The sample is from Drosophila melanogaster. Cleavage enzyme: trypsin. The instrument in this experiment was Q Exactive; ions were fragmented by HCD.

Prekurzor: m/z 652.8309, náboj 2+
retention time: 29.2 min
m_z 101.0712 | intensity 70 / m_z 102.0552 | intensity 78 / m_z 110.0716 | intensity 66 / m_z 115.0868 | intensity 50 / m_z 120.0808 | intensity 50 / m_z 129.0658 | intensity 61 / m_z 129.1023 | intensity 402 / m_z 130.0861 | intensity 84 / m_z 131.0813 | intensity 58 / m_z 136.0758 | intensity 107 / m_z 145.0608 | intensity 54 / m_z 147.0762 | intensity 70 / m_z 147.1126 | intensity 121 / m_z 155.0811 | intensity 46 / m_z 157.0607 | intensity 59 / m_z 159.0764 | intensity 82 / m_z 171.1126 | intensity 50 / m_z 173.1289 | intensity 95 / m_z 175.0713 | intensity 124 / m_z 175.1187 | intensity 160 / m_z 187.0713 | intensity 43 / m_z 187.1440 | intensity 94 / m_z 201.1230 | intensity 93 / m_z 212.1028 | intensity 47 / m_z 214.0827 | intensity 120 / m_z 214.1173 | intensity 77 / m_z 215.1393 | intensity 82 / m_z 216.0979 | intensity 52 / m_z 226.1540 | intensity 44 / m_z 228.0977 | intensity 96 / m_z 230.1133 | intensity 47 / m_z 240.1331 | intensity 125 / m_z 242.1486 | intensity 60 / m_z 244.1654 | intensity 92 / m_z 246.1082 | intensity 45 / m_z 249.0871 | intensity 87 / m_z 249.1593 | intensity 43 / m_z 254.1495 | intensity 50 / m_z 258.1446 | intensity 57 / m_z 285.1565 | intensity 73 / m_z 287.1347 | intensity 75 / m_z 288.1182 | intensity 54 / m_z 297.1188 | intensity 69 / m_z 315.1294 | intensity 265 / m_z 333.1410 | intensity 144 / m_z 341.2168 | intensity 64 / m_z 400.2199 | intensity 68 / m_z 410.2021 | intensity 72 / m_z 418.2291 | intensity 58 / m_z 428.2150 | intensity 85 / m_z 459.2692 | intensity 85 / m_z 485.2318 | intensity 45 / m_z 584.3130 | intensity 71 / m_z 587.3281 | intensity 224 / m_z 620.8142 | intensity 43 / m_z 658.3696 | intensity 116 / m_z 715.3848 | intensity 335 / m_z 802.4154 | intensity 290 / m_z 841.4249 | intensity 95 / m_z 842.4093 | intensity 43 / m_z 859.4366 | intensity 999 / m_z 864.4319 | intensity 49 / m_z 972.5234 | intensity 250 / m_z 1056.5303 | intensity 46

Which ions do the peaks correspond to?
GA-CO internal 101.0712, GA internal 129.0658, GT-CO internal 131.0813, SG internal 145.0608, a2 147.0762, b2-H2O 157.0607, GT internal 159.0764, LG internal 171.1126, b2 175.0713, y1 175.1187, TL-CO internal 187.1440, b3-H2O 214.0827, TL internal 215.1393, SGA internal 216.0979, SGT-H2O internal 228.0977, LGS-H2O internal 240.1331, SGT internal 246.1082, LGS internal 258.1446, GAGV internal 285.1565, b4-H2O 315.1294, b4 333.1410, b5-H2O 428.2150, y5 459.2692, b6-H2O 485.2318, y7 587.3281, y8 658.3696, y9 715.3848, y10 802.4154, y11-H2O 841.4249, y11-NH3 842.4093, y11 859.4366, y12 972.5234, y13-NH3 1056.5303

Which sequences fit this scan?
1. SSGTLGSGAGAGAGVR, probability 99%

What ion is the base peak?
The ion y11 accounts for m/z 859.4366: the last 11 residues (GSGAGAGAGVR), charge 1+.

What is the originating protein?
LD25668p (east-RB, D0Z755), residues 1190 to 1205; number of other genes with the same peptide: 1.

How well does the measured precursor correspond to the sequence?
The error is -0.6 ppm, given a calculated m/z of 652.8313.

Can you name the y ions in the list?
y1, y5, y7, y8, y9, y10, y11 and y12.